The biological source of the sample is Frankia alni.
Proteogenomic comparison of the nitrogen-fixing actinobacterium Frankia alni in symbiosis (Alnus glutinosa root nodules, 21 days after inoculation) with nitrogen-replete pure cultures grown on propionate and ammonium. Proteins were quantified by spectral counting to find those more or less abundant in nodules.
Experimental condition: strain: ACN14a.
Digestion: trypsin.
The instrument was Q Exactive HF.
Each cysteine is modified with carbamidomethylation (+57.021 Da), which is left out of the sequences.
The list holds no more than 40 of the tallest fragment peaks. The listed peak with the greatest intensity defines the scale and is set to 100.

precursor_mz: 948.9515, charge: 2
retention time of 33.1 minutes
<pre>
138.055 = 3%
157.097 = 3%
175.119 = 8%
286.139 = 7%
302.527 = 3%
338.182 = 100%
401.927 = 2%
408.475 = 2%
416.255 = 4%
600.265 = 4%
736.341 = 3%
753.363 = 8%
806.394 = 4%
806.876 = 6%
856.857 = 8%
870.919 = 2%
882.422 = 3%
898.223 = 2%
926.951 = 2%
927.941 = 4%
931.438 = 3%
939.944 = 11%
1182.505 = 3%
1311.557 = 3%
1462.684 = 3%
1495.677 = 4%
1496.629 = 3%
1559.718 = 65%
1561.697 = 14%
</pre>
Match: GVEVALETSEEGSRDYR
Confidence in the match: 0.90
PTMs: none
Calculated mass: 1895.8861 Da
Precursor error: +1.2 ppm
Intensity explained: 75%
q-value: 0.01
Source protein: D-3-phosphoglycerate dehydrogenase (serA, Q0RDI9)
Residues: 393-409
Observed mass: 1895.888 Da
Order not shown by the fragments: G1-V2, V4-E7, T8-E11, G12-D15
Ion assignments: 157.097 is b(2) | 175.119 is y(1) | 286.139 is b(3) | 338.182 is y(2) | 600.265 is y(10)^2 | 736.341 is y(6)-17 | 753.363 is y(6) | 939.944 is prec-18^2 | 1182.505 is y(10)-17 | 1495.677 is y(13)-17 | 1559.718 is b(15)